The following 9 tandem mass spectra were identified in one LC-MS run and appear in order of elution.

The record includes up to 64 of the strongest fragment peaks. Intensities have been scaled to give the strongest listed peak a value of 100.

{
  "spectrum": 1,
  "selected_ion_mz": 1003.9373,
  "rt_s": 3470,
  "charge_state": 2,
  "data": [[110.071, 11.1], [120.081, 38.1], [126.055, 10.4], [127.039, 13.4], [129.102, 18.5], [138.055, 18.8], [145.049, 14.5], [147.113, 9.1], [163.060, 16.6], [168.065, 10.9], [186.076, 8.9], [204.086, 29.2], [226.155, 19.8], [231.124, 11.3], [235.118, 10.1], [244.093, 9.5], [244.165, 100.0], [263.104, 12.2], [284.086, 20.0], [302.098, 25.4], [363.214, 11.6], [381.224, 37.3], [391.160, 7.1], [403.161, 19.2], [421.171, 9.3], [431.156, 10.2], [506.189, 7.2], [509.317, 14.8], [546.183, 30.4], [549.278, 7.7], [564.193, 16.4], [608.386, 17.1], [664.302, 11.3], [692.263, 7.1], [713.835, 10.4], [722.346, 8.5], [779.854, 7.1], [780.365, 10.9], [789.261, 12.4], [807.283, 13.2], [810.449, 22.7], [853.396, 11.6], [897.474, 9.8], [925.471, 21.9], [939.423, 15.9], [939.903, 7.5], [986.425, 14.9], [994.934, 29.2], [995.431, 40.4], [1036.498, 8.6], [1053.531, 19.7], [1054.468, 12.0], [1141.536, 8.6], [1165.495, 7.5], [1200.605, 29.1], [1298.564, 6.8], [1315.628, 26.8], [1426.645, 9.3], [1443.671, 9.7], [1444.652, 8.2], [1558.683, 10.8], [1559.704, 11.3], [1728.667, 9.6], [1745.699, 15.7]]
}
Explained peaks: 147.113 [y1 +K] | 244.165 [y2 +P] | 381.224 [y3 +H] | 509.317 [y4 +K] | 608.386 [y5 +V] | 810.449 [y7 +SD] | 925.471 [y8 +D] | 1053.531 [y9 +Q] | 1200.605 [y10 +F] | 1315.628 [y11 +D] | 1443.671 [y12 +Q] | 722.346 [y12++] | 779.854 [y13++ +D] | 853.396 [y14++ +F] | 939.423 [y16++ +GD] | 302.098 [b3 +EGD] | 564.193 [b5 +FD] | 692.263 [b6 +Q] | 807.283 [b7 +D] | 129.102 [y1-H2O] | 226.155 [y2-H2O] | 363.214 [y3-H2O] | 1036.498 [y9-NH3] | 1426.645 [y12-NH3] | 713.835 [y12-NH3++] | 284.086 [b3-H2O] | 431.156 [b4-H2O] | 546.183 [b5-H2O] | 789.261 [b7-H2O] | 1745.699 [b15-H2O] | 994.934 [p-H2O++] | 995.431 [p-NH3++] | 235.118 [HP internal] | 244.093 [DQ internal] | 263.104 [DF internal] | 391.160 [FDQ internal] | 506.189 [DFDQ internal] | 110.071 [Imm-H] | 120.081 [Imm-F]
Leading candidate: EGDFDQDFQDSDVKHPK
Assignment confidence: secure, 99%
Mass error: -2.6 ppm
Explained intensity: 71%
Order not fixed by the main ion series: G2-D3, S11-D12

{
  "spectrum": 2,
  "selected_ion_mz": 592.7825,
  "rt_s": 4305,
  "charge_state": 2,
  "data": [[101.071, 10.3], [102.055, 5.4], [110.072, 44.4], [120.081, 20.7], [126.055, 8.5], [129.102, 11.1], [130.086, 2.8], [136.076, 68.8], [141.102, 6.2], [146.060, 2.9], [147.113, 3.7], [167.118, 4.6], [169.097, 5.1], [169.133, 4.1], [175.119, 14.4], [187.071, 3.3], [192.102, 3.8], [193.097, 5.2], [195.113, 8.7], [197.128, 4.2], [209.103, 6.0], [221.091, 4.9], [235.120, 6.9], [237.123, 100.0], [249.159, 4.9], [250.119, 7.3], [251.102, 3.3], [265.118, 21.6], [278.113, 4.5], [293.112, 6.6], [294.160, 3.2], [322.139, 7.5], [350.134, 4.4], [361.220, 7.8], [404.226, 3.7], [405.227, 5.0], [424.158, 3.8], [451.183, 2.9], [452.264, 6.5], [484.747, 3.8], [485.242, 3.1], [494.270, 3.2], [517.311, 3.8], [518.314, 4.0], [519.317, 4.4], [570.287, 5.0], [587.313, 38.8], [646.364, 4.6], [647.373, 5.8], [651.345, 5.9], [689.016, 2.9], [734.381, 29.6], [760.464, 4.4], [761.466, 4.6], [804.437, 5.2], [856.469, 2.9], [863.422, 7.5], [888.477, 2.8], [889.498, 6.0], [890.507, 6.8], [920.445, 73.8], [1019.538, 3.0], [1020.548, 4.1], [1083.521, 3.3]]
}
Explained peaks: 175.119 [y1 +R] | 361.220 [y3 +SV] | 587.313 [y5 +PE] | 294.160 [y5++] | 734.381 [y6 +F] | 863.422 [y7 +E] | 920.445 [y8 +G] | 265.118 [b2 +TY] | 322.139 [b3 +G] | 451.183 [b4 +E] | 570.287 [y5-NH3] | 237.123 [a2] | 187.071 [GE internal] | 193.097 [YG-CO internal] | 221.091 [YG internal] | 350.134 [YGE internal] | 102.055 [Imm-E] | 120.081 [Imm-F] | 136.076 [Imm-Y]
Leading candidate: TYGEFPESVR
Assignment confidence: secure, 99%
Mass error: -0.4 ppm
Explained intensity: 62%
Order not fixed by the main ion series: T1-Y2, P6-E7, S8-V9

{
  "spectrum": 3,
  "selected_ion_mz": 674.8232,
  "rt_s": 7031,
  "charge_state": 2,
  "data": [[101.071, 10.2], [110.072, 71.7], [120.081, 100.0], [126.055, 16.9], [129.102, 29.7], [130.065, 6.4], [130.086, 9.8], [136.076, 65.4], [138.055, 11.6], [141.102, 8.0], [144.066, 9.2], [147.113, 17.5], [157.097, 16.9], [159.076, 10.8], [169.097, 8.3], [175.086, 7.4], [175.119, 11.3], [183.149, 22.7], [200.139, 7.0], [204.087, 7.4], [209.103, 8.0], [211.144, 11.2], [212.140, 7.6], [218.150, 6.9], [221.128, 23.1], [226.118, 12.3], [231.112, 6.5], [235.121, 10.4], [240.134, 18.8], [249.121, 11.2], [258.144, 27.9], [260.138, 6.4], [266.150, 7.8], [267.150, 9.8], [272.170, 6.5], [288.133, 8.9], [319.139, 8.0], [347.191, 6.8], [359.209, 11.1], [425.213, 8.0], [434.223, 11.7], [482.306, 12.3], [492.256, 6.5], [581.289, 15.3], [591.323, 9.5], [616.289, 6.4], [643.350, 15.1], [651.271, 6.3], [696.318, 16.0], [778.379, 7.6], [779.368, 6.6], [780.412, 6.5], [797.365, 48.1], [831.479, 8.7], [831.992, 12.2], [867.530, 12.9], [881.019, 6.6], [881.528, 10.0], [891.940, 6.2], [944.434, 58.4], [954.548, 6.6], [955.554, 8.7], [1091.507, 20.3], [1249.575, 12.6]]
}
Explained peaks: 147.113 [y1 +K] | 347.191 [y3 +AE] | 434.223 [y4 +S] | 581.289 [y5 +F] | 696.318 [y6 +D] | 797.365 [y7 +T] | 944.434 [y8 +F] | 1091.507 [y9 +F] | 1249.575 [y11 +GT] | 157.097 [b2 +VG] | 258.144 [b3 +T] | 130.086 [y1-NH3] | 616.289 [y11-H2O++] | 240.134 [b3-H2O] | 129.102 [a2] | 159.076 [GT internal] | 221.128 [TF-CO internal] | 231.112 [TF-H2O internal] | 249.121 [TF internal] | 120.081 [Imm-F]
Leading candidate: VGTFFTDFSAEK
Assignment confidence: secure, 98%
Mass error: -2.1 ppm
Explained intensity: 47%
Order not fixed by the main ion series: A10-E11

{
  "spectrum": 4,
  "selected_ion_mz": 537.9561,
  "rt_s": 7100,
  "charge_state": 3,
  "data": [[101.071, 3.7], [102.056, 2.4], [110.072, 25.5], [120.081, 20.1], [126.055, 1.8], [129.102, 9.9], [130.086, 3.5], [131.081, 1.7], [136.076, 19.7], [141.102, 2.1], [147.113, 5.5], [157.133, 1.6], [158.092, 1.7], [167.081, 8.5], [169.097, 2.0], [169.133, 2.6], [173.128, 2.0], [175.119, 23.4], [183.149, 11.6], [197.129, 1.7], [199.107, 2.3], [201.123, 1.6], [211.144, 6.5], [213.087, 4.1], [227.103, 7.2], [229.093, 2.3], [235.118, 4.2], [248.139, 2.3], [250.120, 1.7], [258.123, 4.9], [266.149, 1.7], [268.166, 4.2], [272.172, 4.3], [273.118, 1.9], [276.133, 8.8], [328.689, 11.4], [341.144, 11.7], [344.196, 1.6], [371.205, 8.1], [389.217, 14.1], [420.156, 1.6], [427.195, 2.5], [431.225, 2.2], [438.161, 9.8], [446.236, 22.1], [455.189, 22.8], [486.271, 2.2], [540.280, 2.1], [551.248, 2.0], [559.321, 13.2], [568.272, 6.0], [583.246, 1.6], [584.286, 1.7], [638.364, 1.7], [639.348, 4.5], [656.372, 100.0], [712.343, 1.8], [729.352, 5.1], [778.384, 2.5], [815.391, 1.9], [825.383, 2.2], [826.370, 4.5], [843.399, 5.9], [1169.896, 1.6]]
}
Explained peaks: 175.119 [y1 +R] | 446.236 [y4 +GVD] | 559.321 [y5 +L] | 656.372 [y6 +P] | 328.689 [y6++] | 276.133 [b2 +QF] | 389.217 [b3 +I] | 486.271 [b4 +P] | 729.352 [b6 +EN] | 843.399 [b7 +N] | 158.092 [y1-NH3] | 273.118 [y2-NH3] | 638.364 [y6-H2O] | 639.348 [y6-NH3] | 258.123 [b2-H2O] | 371.205 [b3-H2O] | 825.383 [b7-H2O] | 826.370 [b7-NH3] | 101.071 [a1] | 248.139 [a2] | 183.149 [IP-CO internal] | 199.107 [PE-CO internal] | 211.144 [IP internal] | 227.103 [PE internal] | 229.093 [NN internal] | 268.166 [PLG internal] | 341.144 [PEN internal] | 455.189 [PENN internal] | 568.272 [PENNL internal] | 102.056 [Imm-E] | 120.081 [Imm-F]
Leading candidate: QFIPENNLPLGVDR
Assignment confidence: secure, 99%
Mass error: +3.0 ppm
Explained intensity: 71%
Order not fixed by the main ion series: Q1-F2, E5-N6, G11-D13

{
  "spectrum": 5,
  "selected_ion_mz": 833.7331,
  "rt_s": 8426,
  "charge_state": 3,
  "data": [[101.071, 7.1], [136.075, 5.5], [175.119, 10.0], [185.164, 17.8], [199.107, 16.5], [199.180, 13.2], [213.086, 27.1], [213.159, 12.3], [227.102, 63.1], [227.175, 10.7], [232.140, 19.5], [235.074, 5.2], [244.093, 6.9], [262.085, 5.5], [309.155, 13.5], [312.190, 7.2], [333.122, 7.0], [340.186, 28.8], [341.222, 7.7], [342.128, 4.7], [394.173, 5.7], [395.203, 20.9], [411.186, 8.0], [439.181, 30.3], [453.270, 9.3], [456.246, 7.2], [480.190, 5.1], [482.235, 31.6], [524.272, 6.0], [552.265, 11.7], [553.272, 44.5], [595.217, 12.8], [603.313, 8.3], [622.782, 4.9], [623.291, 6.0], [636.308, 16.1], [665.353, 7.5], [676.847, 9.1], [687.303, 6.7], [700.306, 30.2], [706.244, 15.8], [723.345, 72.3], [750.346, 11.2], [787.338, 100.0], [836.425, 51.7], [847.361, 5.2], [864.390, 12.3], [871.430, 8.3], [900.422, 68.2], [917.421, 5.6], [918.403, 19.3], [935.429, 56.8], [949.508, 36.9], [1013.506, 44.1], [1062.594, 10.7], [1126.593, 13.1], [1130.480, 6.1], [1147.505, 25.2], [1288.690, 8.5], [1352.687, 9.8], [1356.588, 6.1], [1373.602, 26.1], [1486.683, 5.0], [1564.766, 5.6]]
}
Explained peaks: 175.119 [y1 +R] | 232.140 [y2 +G] | 395.203 [y3 +Y] | 482.235 [y4 +S] | 553.272 [y5 +A] | 700.306 [y6 +M[Oxidation]] | 787.338 [y7 +S] | 394.173 [y7++] | 900.422 [y8 +L] | 1013.506 [y9 +L] | 1126.593 [y10 +I] | 1352.687 [y12 +PE] | 676.847 [y12++] | 1564.766 [y14 +PD] | 213.159 [b2 +LV] | 341.222 [b3 +Q] | 456.246 [b4 +D] | 603.313 [b5 +F] | 750.346 [b6 +M[Oxidation]] | 864.390 [b7 +N] | 935.429 [b8 +A] | 1147.505 [b10 +PD] | 1373.602 [b12 +PE] | 1486.683 [b13 +I] | 636.308 [y6-CH4SO] | 723.345 [y7-CH4SO] | 836.425 [y8-CH4SO] | 949.508 [y9-CH4SO] | 1062.594 [y10-CH4SO] | 1288.690 [y12-CH4SO] | 847.361 [b7-NH3] | 871.430 [b8-CH4SO] | 917.421 [b8-H2O] | 918.403 [b8-NH3] | 1130.480 [b10-NH3] | 185.164 [a2] | 199.107 [PE-CO internal] | 199.180 [IL-CO internal] | 213.086 [PD internal] | 227.102 [PE internal] | 227.175 [IL internal] | 235.074 [SM[Oxidation] internal] | 244.093 [QD internal] | 262.085 [M[Oxidation]N internal] | 333.122 [M[Oxidation]NA internal] | 340.186 [PEI internal] | 342.128 [DPE internal] | 439.181 [PDPE internal] | 453.270 [PEIL internal] | 480.190 [FM[Oxidation]NA internal] | 552.265 [PDPEI internal] | 665.353 [PDPEIL internal] | 101.071 [Imm-Q] | 136.075 [Imm-Y]
Leading candidate: LVQDFM[Oxidation]NAPDPEILLSM[Oxidation]ASYGR
Assignment confidence: secure, 99%
Mass error: -1.9 ppm
Explained intensity: 93%
Order not fixed by the main ion series: L1-V2, P9-D10, P11-E12

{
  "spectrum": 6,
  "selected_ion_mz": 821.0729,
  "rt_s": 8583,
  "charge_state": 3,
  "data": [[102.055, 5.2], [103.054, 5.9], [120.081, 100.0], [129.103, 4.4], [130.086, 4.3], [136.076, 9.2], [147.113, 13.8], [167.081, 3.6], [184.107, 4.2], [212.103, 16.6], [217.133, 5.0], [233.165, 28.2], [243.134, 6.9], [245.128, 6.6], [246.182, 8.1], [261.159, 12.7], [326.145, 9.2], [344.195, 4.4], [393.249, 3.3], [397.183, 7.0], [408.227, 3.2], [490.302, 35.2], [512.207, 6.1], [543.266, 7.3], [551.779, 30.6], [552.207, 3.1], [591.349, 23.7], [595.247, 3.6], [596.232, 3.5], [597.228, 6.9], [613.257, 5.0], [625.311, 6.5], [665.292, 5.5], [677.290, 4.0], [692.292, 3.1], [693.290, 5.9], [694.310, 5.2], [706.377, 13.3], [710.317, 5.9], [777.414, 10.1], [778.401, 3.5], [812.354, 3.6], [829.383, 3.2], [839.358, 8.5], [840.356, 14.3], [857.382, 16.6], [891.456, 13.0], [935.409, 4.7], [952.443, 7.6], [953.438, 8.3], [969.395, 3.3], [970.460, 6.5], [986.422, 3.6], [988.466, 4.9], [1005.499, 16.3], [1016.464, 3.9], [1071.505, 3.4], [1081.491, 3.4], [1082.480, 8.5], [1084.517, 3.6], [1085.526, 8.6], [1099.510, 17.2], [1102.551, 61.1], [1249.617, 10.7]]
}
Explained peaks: 147.113 [y1 +K] | 246.182 [y2 +V] | 393.249 [y3 +F] | 490.302 [y4 +P] | 591.349 [y5 +T] | 706.377 [y6 +D] | 777.414 [y7 +A] | 891.456 [y8 +N] | 1005.499 [y9 +N] | 1102.551 [y10 +P] | 551.779 [y10++] | 1249.617 [y11 +F] | 625.311 [y11++] | 261.159 [b2 +FL] | 408.227 [b3 +F] | 857.382 [b7] | 970.460 [b8 +I] | 1099.510 [b9 +E] | 129.103 [y1-H2O] | 130.086 [y1-NH3] | 988.466 [y9-NH3] | 1085.526 [y10-NH3] | 543.266 [y10-NH3++] | 677.290 [b6-NH3] | 840.356 [b7-NH3] | 953.438 [b8-NH3] | 1081.491 [b9-H2O] | 1082.480 [b9-NH3] | 233.165 [a2] | 829.383 [a7] | 184.107 [PN-CO internal] | 212.103 [PN internal] | 217.133 [FP-CO internal] | 243.134 [IE internal] | 245.128 [FP internal] | 326.145 [PNN internal] | 344.195 [PFV internal] | 397.183 [PNNA internal] | 512.207 [PNNAD internal] | 613.257 [PNNADT internal] | 102.055 [Imm-E] | 120.081 [Imm-F] | 136.076 [Imm-Y]
Leading candidate: FLFGDNYIEIFPNNADTPFVK
Assignment confidence: secure, 99%
Mass error: -1.3 ppm
Explained intensity: 86%
Order not fixed by the main ion series: F1-L2, G4-Y7

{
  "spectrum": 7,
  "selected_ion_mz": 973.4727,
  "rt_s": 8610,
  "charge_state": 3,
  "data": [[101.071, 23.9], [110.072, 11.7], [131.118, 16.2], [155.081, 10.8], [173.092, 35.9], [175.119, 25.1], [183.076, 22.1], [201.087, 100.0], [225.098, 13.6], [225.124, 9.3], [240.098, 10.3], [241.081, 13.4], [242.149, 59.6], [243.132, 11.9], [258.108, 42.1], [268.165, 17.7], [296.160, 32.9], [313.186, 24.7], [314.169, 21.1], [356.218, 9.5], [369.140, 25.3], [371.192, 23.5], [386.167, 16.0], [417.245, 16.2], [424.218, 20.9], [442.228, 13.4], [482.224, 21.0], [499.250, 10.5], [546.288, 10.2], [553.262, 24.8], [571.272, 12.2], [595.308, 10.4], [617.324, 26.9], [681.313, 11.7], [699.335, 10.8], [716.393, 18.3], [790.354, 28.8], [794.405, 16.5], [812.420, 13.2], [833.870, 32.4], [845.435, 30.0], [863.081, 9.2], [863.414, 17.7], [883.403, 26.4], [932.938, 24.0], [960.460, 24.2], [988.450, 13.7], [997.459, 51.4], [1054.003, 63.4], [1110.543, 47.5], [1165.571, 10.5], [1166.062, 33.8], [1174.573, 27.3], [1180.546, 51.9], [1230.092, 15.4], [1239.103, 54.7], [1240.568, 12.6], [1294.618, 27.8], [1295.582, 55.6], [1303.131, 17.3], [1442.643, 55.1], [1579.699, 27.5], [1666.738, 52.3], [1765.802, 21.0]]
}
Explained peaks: 175.119 [y1 +R] | 417.245 [y3 +LE] | 546.288 [y4 +E] | 617.324 [y5 +A] | 716.393 [y6 +V] | 845.435 [y7 +E] | 960.460 [y8 +D] | 1180.546 [y10 +GY] | 1295.582 [y11 +D] | 1442.643 [y12 +F] | 1579.699 [y13 +H] | 790.354 [y13++] | 1666.738 [y14 +S] | 833.870 [y14++] | 1765.802 [y15 +V] | 883.403 [y15++] | 932.938 [y16++ +V] | 997.459 [y17++ +E] | 1054.003 [y18++ +I] | 1110.543 [y19++ +L] | 1174.573 [y20++ +Q] | 1239.103 [y21++ +E] | 1303.131 [y22++ +Q] | 201.087 [b2 +EA] | 314.169 [b3 +L] | 442.228 [b4 +Q] | 571.272 [b5 +E] | 699.335 [b6 +Q] | 812.420 [b7 +L] | 988.450 [y17-H2O++] | 1165.571 [y20-H2O++] | 1166.062 [y20-NH3++] | 1230.092 [y21-H2O++] | 1294.618 [y22-NH3++] | 183.076 [b2-H2O] | 296.160 [b3-H2O] | 424.218 [b4-H2O] | 553.262 [b5-H2O] | 681.313 [b6-H2O] | 794.405 [b7-H2O] | 173.092 [a2] | 225.098 [SH internal] | 225.124 [IE-H2O internal] | 240.098 [QE-H2O internal] | 242.149 [LQ internal] | 243.132 [IE internal] | 258.108 [QE internal] | 313.186 [ALQ internal] | 356.218 [LIE internal] | 371.192 [LQE internal] | 386.167 [QEQ internal] | 499.250 [LQEQ internal] | 101.071 [Imm-Q] | 110.072 [Imm-H]
Leading candidate: EALQEQLIEVVSHFDGYDEVAELER
Assignment confidence: secure, 99%
Mass error: -0.6 ppm
Explained intensity: 91%
Order not fixed by the main ion series: E1-A2, G16-Y17, L23-E24

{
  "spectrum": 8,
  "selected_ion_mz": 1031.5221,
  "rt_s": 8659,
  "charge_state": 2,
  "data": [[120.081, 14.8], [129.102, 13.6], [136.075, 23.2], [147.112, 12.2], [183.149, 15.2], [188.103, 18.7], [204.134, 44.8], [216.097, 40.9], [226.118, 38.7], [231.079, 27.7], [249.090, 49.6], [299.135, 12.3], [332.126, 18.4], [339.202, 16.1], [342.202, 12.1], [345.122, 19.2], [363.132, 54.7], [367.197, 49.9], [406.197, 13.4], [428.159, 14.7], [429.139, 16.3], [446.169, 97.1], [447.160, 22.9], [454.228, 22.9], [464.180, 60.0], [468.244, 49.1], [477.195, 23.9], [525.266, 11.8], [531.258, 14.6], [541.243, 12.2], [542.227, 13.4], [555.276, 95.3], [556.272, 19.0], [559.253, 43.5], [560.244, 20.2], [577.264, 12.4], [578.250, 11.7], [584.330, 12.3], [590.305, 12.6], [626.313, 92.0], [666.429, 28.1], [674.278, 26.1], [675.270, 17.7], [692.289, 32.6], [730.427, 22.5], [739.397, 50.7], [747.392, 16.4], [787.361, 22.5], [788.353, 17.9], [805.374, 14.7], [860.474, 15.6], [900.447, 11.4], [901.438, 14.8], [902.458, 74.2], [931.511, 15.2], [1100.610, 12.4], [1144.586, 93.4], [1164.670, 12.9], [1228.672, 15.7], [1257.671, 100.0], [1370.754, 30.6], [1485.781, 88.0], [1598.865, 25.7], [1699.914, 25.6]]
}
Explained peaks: 147.112 [y1 +K] | 204.134 [y2 +G] | 367.197 [y3 +Y] | 468.244 [y4 +T] | 555.276 [y5 +S] | 626.313 [y6 +A] | 739.397 [y7 +L] | 902.458 [y8 +Y] | 1144.586 [y10 +LE] | 1257.671 [y11 +L] | 1370.754 [y12 +I] | 1485.781 [y13 +D] | 1598.865 [y14 +I] | 1699.914 [y15 +T] | 216.097 [b2 +NT] | 363.132 [b3 +M[Oxidation]] | 464.180 [b4 +T] | 577.264 [b5 +I] | 692.289 [b6 +D] | 805.374 [b7 +I] | 129.102 [y1-H2O] | 299.135 [b3-CH4SO] | 345.122 [b3-H2O] | 446.169 [b4-H2O] | 559.253 [b5-H2O] | 674.278 [b6-H2O] | 675.270 [b6-NH3] | 787.361 [b7-H2O] | 788.353 [b7-NH3] | 900.447 [b8-H2O] | 901.438 [b8-NH3] | 188.103 [a2] | 231.079 [TM[Oxidation]-H2O internal] | 249.090 [TM[Oxidation] internal] | 342.202 [IDI internal] | 406.197 [LEY internal] | 136.075 [Imm-Y]
Leading candidate: NTM[Oxidation]TIDILLEYLASTYGK
Assignment confidence: secure, 99%
Mass error: -2.1 ppm
Explained intensity: 76%
Order not fixed by the main ion series: N1-T2, L9-E10

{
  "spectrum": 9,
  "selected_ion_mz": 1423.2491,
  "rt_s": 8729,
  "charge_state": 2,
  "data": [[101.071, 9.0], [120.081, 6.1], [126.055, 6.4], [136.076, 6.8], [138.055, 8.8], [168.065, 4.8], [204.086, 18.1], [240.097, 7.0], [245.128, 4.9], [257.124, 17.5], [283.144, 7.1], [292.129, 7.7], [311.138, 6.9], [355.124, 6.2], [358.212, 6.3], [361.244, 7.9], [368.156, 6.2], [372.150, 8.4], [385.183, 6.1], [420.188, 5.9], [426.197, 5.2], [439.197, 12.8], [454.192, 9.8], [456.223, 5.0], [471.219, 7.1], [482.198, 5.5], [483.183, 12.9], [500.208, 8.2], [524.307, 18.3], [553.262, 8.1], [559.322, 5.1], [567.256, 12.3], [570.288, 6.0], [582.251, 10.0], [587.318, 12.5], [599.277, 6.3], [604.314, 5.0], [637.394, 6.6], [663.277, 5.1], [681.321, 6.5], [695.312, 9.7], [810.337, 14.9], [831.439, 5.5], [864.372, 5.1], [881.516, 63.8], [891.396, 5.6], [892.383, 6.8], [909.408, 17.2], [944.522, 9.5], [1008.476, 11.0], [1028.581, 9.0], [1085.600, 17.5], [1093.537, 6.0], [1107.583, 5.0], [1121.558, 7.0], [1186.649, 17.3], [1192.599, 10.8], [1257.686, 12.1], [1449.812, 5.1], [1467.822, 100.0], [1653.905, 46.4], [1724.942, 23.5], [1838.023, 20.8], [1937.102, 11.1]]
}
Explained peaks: 361.244 [y3 +TLK] | 524.307 [y4 +Y] | 637.394 [y5 +I] | 881.516 [y7 +PF] | 1028.581 [y8 +F] | 1085.600 [y9 +G] | 1186.649 [y10 +T] | 1257.686 [y11 +A] | 1467.822 [y13 +PL] | 1653.905 [y14 +W] | 1724.942 [y15 +A] | 1838.023 [y16 +L] | 1937.102 [y17 +V] | 311.138 [b2 +FY] | 439.197 [b3 +Q] | 567.256 [b4 +Q] | 695.312 [b5 +Q] | 810.337 [b6 +D] | 909.408 [b7 +V] | 1008.476 [b8 +V] | 1121.558 [b9 +L] | 1192.599 [b10 +A] | 1449.812 [y13-H2O] | 891.396 [b7-H2O] | 892.383 [b7-NH3] | 283.144 [a2] | 245.128 [FP internal] | 257.124 [QQ internal] | 292.129 [YQ internal] | 358.212 [PFI internal] | 372.150 [QQD internal] | 385.183 [QQQ internal] | 420.188 [YQQ internal] | 471.219 [QQDV internal] | 500.208 [QQQD internal] | 587.318 [PLATGF internal] | 101.071 [Imm-Q] | 120.081 [Imm-F] | 136.076 [Imm-Y]
Leading candidate: FYQQQDVVLAWPLATGFPFIYTLK
Assignment confidence: secure, 99%
Mass error: -1.9 ppm
Explained intensity: 77%
Order not fixed by the main ion series: F1-Y2, P12-L13, P18-F19, T22-K24

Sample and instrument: The sample was obtained from Aedes aegypti aegypti. Aedes aegypti females were injected with dsRNA against eggshell organizing factor 1 (EOF1) or a firefly luciferase control, then blood fed. Eggshells from mature follicles were isolated and their proteins compared by proteomics to find proteins changed by EOF1 knockdown. Eggshells enriched by Dounce homogenization and filtration, extracted in 6 M guanidine HCl, ethanol precipitated, run 1 cm into SDS-PAGE gel, in-gel trypsin/LysC digestion, Q Exactive Plus nanoESI LC-MS/MS. Experimental condition: material: eggshell from mature ovarian follicles; extract: 6 M guanidine hydrochloride extraction, gel band; time: 4 days after blood meal. Protein digestion was performed with trypsin. The data come from Q Exactive Plus.